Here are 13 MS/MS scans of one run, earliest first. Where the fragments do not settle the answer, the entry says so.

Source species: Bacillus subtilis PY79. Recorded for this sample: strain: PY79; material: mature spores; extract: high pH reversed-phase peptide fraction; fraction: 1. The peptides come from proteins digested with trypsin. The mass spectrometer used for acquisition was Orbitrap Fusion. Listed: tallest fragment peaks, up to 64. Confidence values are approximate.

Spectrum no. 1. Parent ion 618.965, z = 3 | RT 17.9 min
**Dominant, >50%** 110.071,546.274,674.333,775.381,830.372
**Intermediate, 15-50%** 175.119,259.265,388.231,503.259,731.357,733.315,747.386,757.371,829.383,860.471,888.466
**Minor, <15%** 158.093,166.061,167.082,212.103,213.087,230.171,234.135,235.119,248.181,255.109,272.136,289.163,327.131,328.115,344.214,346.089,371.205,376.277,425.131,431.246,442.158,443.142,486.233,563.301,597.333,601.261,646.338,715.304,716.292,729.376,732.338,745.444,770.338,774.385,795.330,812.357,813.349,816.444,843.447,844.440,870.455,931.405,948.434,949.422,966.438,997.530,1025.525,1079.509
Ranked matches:
  (tmt)-NSDQTIHPNDDVNR picked at isotope +1: fairly high, 85%
  something else: very low, 15%
Neutral mass: 1853.873 Da (M+1 peak); Order taken from the database: P8-D10
Peaks accounted for: {"110.07": "imm. H", "158.09": "y1-17", "175.12": "y1", "212.10": "internal-PN", "230.17": "tag ion", "235.12": "internal-HP", "272.14": "y2-17", "289.16": "y2", "327.13": "internal-PND", "344.21": "b1", "371.21": "y3-17", "388.23": "y3", "431.25": "b2", "442.16": "internal-PNDD", "486.23": "y4-17", "503.26": "y4", "546.27": "b3", "601.26": "y5-17", "646.34": "a4", "674.33": "b4", "715.30": "y6-17", "747.39": "a5", "757.37": "b5-18", "775.38": "b5", "812.36": "y7-17", "829.38": "y7", "860.47": "a6", "870.46": "b6-18", "888.47": "b6", "948.43": "y8-18", "949.42": "y8-17", "966.44": "y8", "997.53": "a7", "1025.53": "b7"}

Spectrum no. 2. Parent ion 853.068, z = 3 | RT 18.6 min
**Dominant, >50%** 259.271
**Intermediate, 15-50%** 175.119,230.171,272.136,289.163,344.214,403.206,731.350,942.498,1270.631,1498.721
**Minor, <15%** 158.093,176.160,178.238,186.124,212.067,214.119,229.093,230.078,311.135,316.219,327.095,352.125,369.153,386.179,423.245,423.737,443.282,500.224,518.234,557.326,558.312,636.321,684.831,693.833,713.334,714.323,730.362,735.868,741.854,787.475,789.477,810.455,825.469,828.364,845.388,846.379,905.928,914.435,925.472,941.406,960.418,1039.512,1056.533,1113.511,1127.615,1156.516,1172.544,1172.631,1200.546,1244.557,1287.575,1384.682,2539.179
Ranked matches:
  (tmt)-NVNNRDNVDNNVN(deam)DNVNNNR: fairly high, 85%
  (tmt)-NVNNRDNVDNNVNDNVN(deam)NNR: very low, 10%
Neutral mass: 2556.182 Da; Order taken from the database: N4-D6, V8-D9, N15-N17
Peaks accounted for (top candidate): {"158.09": "y1-17", "175.12": "y1", "186.12": "internal-VN-28", "214.12": "internal-VN", "229.09": "internal-NN", "230.08": "internal-DN", "230.17": "tag ion", "272.14": "y2-17", "289.16": "y2", "316.22": "a1", "344.21": "b1", "386.18": "y3-17", "403.21": "y3", "443.28": "b2", "500.22": "y4-17", "557.33": "b3", "713.33": "y6-17", "730.36": "y6", "828.36": "y7-17", "845.39": "y7", "914.44": "b14^2+", "925.47": "b6-17", "942.50": "b6", "960.42": "y8", "1039.51": "b7-17", "1056.53": "b7", "1270.63": "b9", "1287.58": "y11", "1384.68": "b10", "1498.72": "b11"}

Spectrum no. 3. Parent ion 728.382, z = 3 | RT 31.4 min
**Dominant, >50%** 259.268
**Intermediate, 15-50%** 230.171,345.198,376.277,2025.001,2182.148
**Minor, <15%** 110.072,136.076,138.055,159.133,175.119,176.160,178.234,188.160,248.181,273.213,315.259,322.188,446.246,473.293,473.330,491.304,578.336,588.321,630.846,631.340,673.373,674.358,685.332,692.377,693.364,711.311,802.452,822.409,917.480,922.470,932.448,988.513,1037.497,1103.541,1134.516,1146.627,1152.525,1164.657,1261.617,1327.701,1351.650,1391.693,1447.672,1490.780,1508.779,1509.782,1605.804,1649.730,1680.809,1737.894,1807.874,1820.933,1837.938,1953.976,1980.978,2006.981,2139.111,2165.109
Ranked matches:
  (tmt)-N(deam)TLDK(tmt)DNTEN(deam)SDK(tmt): fairly high, 85%
  (tmt)-N(deam)TLDK(tmt)DN(deam)TENSDK(tmt): very low, 10%
Neutral mass: 2182.124 Da; Order taken from the database: L3-D4
Peaks accounted for (top candidate): {"230.17": "tag ion", "345.20": "b1", "376.28": "y1", "446.25": "b2", "473.29": "y2-18", "491.30": "y2", "578.34": "y3", "588.32": "internal-DK(tmt)D", "630.85": "b7^2+", "674.36": "b4", "693.36": "y4", "822.41": "y5", "1037.50": "y7", "1134.52": "y8-18", "1152.53": "y8", "1490.78": "b9", "1509.78": "y9", "1605.80": "b10", "1737.89": "y11", "1807.87": "b12", "1820.93": "y12-18"}

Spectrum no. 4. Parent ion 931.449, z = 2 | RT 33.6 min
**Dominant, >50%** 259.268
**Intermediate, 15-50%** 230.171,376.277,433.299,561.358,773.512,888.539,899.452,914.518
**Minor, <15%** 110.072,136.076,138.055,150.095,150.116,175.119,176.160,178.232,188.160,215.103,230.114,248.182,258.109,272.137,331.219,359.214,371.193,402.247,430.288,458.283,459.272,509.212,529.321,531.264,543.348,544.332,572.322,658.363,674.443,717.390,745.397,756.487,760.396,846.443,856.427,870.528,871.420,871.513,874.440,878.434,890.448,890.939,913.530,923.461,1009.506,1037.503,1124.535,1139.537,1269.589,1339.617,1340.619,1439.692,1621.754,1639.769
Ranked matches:
  (tmt)-EVAESEYSTSM(ox)INR picked at isotope +1: fairly high, 90%
Neutral mass: 1860.883 Da (M+1 peak); Order taken from the database: T9-M11, I12-N13
Peaks accounted for: {"136.08": "imm. Y", "175.12": "y1", "230.17": "tag ion", "272.14": "y2-17", "331.22": "a1", "359.21": "b1", "402.25": "y3", "430.29": "a2", "458.28": "b2", "529.32": "b3", "658.36": "b4", "745.40": "b5", "760.40": "y7-64", "846.44": "a6", "856.43": "b6-18", "874.44": "b6", "923.46": "y8-64", "1009.51": "a7", "1037.50": "b7", "1124.54": "b8", "1139.54": "y10-64", "1339.62": "y12-64", "1340.62": "y12-64 isotope"}

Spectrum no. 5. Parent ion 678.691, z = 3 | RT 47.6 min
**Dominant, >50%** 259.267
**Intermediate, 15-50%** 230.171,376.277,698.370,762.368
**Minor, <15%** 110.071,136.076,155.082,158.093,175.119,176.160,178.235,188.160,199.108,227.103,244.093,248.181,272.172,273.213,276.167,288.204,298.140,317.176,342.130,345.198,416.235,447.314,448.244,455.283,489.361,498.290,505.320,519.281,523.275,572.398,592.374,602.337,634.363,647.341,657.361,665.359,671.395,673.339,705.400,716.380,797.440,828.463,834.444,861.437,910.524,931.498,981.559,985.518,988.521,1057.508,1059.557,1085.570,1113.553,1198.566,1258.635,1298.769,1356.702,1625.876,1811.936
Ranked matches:
  (tmt)-M(ox)AAQDVLAGPEAEEK(tmt) picked at isotope +1: high, 99%
Neutral mass: 2033.051 Da (M+1 peak); Order taken from the database: M1-A2
Peaks accounted for: {"230.17": "tag ion", "298.14": "internal-PEA", "376.28": "y1", "448.24": "b2", "455.28": "b3-64", "505.32": "y2", "519.28": "b3", "634.36": "y3", "647.34": "b4", "698.37": "b5-64", "705.40": "y4", "762.37": "b5", "797.44": "b6-64", "834.44": "y5", "861.44": "b6", "910.52": "b7-64", "931.50": "y6", "981.56": "b8-64", "988.52": "y7", "1059.56": "y8"}

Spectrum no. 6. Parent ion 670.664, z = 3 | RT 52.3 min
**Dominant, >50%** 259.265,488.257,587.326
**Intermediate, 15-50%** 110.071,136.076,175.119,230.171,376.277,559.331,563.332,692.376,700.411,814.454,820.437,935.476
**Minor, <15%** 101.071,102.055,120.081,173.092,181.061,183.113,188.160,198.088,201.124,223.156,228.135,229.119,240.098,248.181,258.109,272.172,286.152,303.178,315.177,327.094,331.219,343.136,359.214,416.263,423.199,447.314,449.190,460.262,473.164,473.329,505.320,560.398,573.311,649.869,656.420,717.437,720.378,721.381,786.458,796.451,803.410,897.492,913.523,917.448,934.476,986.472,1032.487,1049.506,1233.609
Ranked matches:
  (tmt)-EEVLNM(ox)N(deam)NQEFLQR: medium, 75%
  (tmt)-EEVLNM(ox)NN(deam)QEFLQR: very low, 10%
Neutral mass: 2008.970 Da
Peaks accounted for (top candidate): {"101.07": "imm. Q", "102.06": "imm. E", "120.08": "imm. F", "175.12": "y1", "201.12": "internal-EV-28", "228.14": "internal-LN", "229.12": "internal-EV", "230.17": "tag ion", "240.10": "internal-QE-18", "258.11": "internal-QE", "286.15": "y2-17", "303.18": "y2", "331.22": "a1", "359.21": "b1", "416.26": "y3", "460.26": "a2", "488.26": "b2", "559.33": "a3", "563.33": "y4", "587.33": "b3", "692.38": "y5", "700.41": "b4", "786.46": "a5", "796.45": "b5-18", "803.41": "y6-17", "814.45": "b5", "820.44": "y6", "897.49": "b6-64", "917.45": "y7-17", "934.48": "y7", "1032.49": "y8-17", "1049.51": "y8"}

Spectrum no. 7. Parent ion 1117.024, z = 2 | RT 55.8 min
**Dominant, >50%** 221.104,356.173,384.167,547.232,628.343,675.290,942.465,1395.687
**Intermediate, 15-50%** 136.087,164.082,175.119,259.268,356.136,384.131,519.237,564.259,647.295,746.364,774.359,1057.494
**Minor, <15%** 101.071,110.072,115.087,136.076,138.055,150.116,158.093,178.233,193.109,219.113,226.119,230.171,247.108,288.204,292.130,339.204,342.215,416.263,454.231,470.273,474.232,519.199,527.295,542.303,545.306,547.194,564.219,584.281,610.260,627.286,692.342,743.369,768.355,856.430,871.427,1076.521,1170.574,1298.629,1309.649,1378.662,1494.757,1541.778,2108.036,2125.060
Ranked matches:
  YGYYQVPQLDAQDM(ox)EQLR: medium, 80%
  something else: very low, 20%
Neutral mass: 2232.033 Da
Peaks accounted for: {"101.07": "imm. Q", "136.08": "imm. Y", "158.09": "y1-17", "175.12": "y1", "288.20": "y2", "416.26": "y3", "527.30": "y4-18", "545.31": "y4", "628.34": "y5-64", "692.34": "y5", "743.37": "y6-64", "871.43": "y7-64", "942.47": "y8-64", "1057.49": "y9-64", "1170.57": "y10-64", "1298.63": "y11-64", "1395.69": "y12-64", "1494.76": "y13-64"}

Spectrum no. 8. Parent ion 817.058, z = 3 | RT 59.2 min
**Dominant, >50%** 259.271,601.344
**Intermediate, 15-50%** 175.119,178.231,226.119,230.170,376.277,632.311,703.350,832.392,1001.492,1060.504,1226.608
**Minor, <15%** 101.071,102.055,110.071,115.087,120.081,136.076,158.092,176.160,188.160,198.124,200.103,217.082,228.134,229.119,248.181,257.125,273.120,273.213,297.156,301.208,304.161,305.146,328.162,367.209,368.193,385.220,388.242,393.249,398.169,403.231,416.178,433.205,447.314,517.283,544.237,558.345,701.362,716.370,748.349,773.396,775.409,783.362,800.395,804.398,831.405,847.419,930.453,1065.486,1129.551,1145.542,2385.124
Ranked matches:
  (tmt)-ASEN(deam)AEIDVPQAM(ox)VDTELDR: high, 99%
Neutral mass: 2448.152 Da; Order taken from the database: I7-D8, V9-Q11, A12-M13, D15-E17, L18-D19
Peaks accounted for: {"101.07": "imm. Q", "102.06": "imm. E", "158.09": "y1-17", "175.12": "y1", "230.17": "tag ion", "273.12": "y2-17", "273.21": "a1", "297.16": "internal-PQA", "301.21": "b1", "385.22": "y3-18", "388.24": "b2", "403.23": "y3", "517.28": "b3", "632.31": "b4", "703.35": "b5", "748.35": "y6", "800.40": "y14-18^2+", "804.40": "a6", "832.39": "b6", "847.42": "y7", "930.45": "y8-64", "1001.49": "y9-64", "1060.50": "b8", "1065.49": "y9", "1129.55": "y10-64", "1226.61": "y11-64"}

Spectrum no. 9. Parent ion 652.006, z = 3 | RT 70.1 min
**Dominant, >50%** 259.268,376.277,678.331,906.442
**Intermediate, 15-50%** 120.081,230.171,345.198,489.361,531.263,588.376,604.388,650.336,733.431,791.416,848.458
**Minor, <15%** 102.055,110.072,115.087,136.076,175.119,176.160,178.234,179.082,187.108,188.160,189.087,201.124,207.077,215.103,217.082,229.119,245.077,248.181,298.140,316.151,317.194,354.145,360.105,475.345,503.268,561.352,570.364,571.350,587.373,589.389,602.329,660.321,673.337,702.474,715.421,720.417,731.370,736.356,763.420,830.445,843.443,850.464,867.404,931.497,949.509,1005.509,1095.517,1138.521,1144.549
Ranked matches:
  (tmt)-N(deam)GEFIDVTN(deam)EDLK(tmt): high, 99%
Neutral mass: 1952.996 Da; Order taken from the database: G2-E3
Peaks accounted for: {"102.06": "imm. E", "120.08": "imm. F", "187.11": "internal-DV-28", "189.09": "internal-TN(deam)-28", "201.12": "internal-VT", "215.10": "internal-DV", "217.08": "internal-TN(deam)", "229.12": "internal-ID", "230.17": "tag ion", "245.08": "internal-N(deam)E", "298.14": "internal-DVT-18", "316.15": "internal-DVT", "345.20": "b1", "360.11": "internal-N(deam)ED", "376.28": "y1", "489.36": "y2", "503.27": "a3", "531.26": "b3", "604.39": "y3", "650.34": "a4", "660.32": "b4-18", "678.33": "b4", "715.42": "y4-18", "733.43": "y4", "763.42": "a5", "791.42": "b5", "830.45": "y5-18", "848.46": "y5", "906.44": "b6", "931.50": "y6-18", "949.51": "y6", "1005.51": "b7"}

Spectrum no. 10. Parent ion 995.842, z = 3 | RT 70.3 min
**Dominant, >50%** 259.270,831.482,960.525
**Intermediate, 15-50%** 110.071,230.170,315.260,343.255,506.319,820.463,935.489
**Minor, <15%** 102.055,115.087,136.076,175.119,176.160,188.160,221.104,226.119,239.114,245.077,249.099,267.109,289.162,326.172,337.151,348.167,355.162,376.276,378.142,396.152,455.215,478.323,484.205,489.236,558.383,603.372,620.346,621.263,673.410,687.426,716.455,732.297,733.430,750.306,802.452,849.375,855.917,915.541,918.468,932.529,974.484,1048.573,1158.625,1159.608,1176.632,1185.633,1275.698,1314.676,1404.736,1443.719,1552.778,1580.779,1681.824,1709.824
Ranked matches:
  (tmt)-IYPLDEPQEEHEVQLN(deam)SLK(tmt)ED picked at isotope +1: fairly high, 90%
Neutral mass: 2984.504 Da (M+1 peak); Order taken from the database: P7-Q8, K19-D21
Peaks accounted for: {"102.06": "imm. E", "110.07": "imm. H", "136.08": "imm. Y", "226.12": "internal-PQ", "230.17": "tag ion", "239.11": "internal-EH-28", "245.08": "y2-18", "249.10": "internal-EH-18", "267.11": "internal-EH", "315.26": "a1", "326.17": "internal-PLD", "337.15": "internal-EPQ-18", "343.26": "b1", "355.16": "internal-EPQ", "378.14": "internal-EEH-18", "396.15": "internal-EEH", "455.22": "internal-PLDE", "478.32": "a2", "484.21": "internal-EPQE", "489.24": "internal-YPLD", "506.32": "b2", "558.38": "internal-SLK(tmt)", "603.37": "b3", "620.35": "y3", "621.26": "internal-PQEEH", "673.41": "internal-N(deam)SLK(tmt)", "687.43": "internal-SLK(tmt)E", "716.46": "b4", "733.43": "y4", "750.31": "internal-PQEEHE", "802.45": "y5-18", "820.46": "y5", "831.48": "b5", "918.47": "y6-17", "932.53": "a6", "935.49": "y6", "960.53": "b6", "1048.57": "y7", "1158.63": "y8-18", "1159.61": "y8-17", "1176.63": "y8", "1185.63": "b8", "1275.70": "y9", "1314.68": "b9", "1404.74": "y10", "1443.72": "b10", "1552.78": "a11", "1580.78": "b11", "1681.82": "a12", "1709.82": "b12"}

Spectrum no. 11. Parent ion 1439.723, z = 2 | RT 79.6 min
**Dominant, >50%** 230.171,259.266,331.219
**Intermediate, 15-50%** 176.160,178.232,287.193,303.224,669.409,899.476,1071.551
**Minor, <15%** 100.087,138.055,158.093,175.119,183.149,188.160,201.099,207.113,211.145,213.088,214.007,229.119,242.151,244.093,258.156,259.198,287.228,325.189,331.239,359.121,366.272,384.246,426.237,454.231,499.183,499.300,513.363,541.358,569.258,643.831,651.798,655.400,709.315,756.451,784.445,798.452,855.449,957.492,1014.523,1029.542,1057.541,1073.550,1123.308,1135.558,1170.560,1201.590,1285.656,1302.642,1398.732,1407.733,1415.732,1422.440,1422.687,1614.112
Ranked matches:
  (tmt)-TPINEDGTVEIITEGSEEGLQIM(ox)R picked at isotope +2: fairly high, 90%
Neutral mass: 2877.431 Da (M+2 peak); Order taken from the database: P2-I3, G7-T8, V9-E10, I12-E14, G15-M23
Peaks accounted for: {"158.09": "y1-17", "175.12": "y1", "230.17": "tag ion", "258.16": "y2-64", "303.22": "a1", "325.19": "internal-PIN", "331.22": "b1", "359.12": "internal-NED", "454.23": "internal-PINE", "499.30": "y4-64", "513.36": "a3", "541.36": "b3", "569.26": "internal-PINED", "655.40": "b4", "669.41": "y6-64", "756.45": "a5", "784.45": "b5", "798.45": "y7-64", "899.48": "b6", "1014.52": "y9-64", "1029.54": "a8", "1057.54": "b8", "1071.55": "y10-64", "1135.56": "y10", "1285.66": "b10", "1398.73": "b11"}

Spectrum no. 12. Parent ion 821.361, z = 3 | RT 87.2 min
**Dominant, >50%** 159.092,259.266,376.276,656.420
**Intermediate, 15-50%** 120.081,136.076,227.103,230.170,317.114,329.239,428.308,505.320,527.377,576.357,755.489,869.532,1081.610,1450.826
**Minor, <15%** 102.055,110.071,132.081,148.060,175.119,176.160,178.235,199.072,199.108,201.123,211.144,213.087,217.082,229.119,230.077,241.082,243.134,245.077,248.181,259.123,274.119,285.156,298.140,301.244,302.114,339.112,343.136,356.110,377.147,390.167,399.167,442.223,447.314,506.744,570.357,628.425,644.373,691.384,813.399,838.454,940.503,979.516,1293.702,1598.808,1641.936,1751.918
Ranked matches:
  (tmt)-VVVEVNPDWEEDDEEDWE: fairly high, 90%
Neutral mass: 2461.061 Da; Order taken from the database: P7-D8, W9-W17
Peaks accounted for: {"102.06": "imm. E", "148.06": "y1", "159.09": "imm. W", "230.17": "tag ion", "301.24": "a1", "329.24": "b1", "399.17": "internal-PDW", "428.31": "b2", "527.38": "b3", "628.43": "a4", "656.42": "b4", "755.49": "b5", "869.53": "b6", "1081.61": "b8"}

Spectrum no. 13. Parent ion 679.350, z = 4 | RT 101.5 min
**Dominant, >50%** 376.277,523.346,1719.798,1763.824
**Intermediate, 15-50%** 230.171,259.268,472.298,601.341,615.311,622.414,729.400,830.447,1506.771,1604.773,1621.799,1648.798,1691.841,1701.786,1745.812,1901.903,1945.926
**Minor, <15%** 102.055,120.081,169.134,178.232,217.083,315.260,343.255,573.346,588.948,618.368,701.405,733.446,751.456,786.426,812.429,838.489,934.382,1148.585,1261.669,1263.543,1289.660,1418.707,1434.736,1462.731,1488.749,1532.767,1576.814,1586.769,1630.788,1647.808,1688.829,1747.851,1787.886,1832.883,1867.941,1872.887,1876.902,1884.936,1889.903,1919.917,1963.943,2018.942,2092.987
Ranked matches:
  (tmt)-IEEQTPVGVLEADDLSEVFK(tmt) and a calcium ion in place of two protons (+37.947 Da), position not fixed by the fragments: fairly high, 90%
Neutral mass: 2713.371 Da
Peaks accounted for: {"102.06": "imm. E", "120.08": "imm. F", "217.08": "internal-SE", "230.17": "tag ion", "315.26": "a1", "343.26": "b1", "376.28": "y1", "472.30": "b2", "523.35": "y2", "573.35": "a3", "601.34": "b3", "622.41": "y3", "701.41": "a4", "729.40": "b4", "733.45": "y4-18", "751.46": "y4", "812.43": "b5-18", "830.45": "b5", "838.49": "y5", "1434.74": "a11", "1462.73": "b11", "1630.79": "b13-18", "1648.80": "b13", "1688.83": "y13", "1745.81": "b14-18", "1763.82": "b14", "1787.89": "y14", "1867.94": "y15-17", "1876.90": "b15", "1884.94": "y15", "1945.93": "b16-18", "1963.94": "b16", "2092.99": "b17"}